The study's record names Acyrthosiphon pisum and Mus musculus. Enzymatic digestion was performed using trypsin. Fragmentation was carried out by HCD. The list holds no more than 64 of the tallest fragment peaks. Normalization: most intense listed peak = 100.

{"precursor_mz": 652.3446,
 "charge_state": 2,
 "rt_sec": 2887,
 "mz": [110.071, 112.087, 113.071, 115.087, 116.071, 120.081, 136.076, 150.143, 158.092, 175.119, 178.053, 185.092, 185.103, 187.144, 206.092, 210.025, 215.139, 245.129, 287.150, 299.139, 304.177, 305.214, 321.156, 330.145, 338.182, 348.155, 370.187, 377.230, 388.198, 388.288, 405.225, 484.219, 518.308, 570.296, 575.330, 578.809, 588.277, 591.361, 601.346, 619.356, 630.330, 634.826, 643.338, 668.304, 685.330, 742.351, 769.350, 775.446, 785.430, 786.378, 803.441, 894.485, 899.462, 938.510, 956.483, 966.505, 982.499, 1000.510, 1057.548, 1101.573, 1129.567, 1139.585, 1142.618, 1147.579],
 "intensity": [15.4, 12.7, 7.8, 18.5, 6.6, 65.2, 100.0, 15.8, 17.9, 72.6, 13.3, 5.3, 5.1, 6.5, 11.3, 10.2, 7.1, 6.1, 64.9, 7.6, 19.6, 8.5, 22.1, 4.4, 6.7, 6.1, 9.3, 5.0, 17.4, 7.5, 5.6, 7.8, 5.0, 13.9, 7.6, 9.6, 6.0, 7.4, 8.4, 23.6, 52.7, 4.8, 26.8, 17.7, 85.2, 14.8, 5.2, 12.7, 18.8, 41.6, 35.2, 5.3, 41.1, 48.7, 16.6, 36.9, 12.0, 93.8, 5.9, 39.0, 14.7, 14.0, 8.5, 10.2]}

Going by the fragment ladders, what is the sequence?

The precursor appears at m/z 652.3446 with charge 2+; its neutral mass is 1302.675 Da.

y series read C-terminus first; origin at water plus a proton (19.018):
y1 175.119: +156.101 = R
y2 338.182: +163.063 = Y
y4 588.277: +250.095 = a mass that would fit S + Y
y5 685.330: +97.053 = P
y6 786.378: +101.048 = T
y7 899.462: +113.084 = L/I
y8 1000.510: +101.048 = T
Step from the final y ion to the whole peptide (MH+): 303.17 = a mass that would fit F + R

b-ion series, N-terminus onward, starting at 1.007 (a proton):
b2 304.177: +303.170 = a mass that would fit F + R
b3 405.225: +101.048 = T
b4 518.308: +113.083 = L/I
b5 619.356: +101.048 = T
b7 803.441: +184.085 = a mass that would fit P + S
b8 966.505: +163.064 = Y
b9 1129.567: +163.062 = Y
Step from the last b ion to MH+ less water: 156.10 = R

Between the cleavages of b 803.441 and y 588.277, by the precursor mass: 87.03 = S

Putting the steps together: [303.170]TLTPSYYR. This is not a full sequence. Mass does not tell L from I, so L stands for either.

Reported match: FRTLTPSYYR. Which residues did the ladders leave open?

FR weighs 303.170, for the gap of 303.170.
The peptide's calculated mass is 1302.672 Da.

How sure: near certain
Peaks accounted for:
112.087	imm R-NH3
120.081	imm F
136.076	imm Y
158.092	y1-NH3
175.119	y1
185.092	int(PS)
187.144	int(TL-CO)
215.139	int(TL)
287.150	b2-NH3
304.177	b2
321.156	y2-NH3
330.145	int(PSY-H2O)
338.182	y2
348.155	int(PSY)
377.230	a3
388.198	b3-NH3
405.225	b3
484.219	y3-NH3
518.308	b4
570.296	y9-NH3²⁺
578.809	y9²⁺
588.277	y4
591.361	a5
601.346	b5-H2O
619.356	b5
643.338	prec-H2O²⁺
668.304	y5-NH3
685.330	y5
769.350	y6-NH3
775.446	a7
785.430	b7-H2O
786.378	y6
803.441	b7
899.462	y7
938.510	a8
966.505	b8
982.499	y8-H2O
1000.510	y8
1101.573	a9
1129.567	b9
1139.585	y9-NH3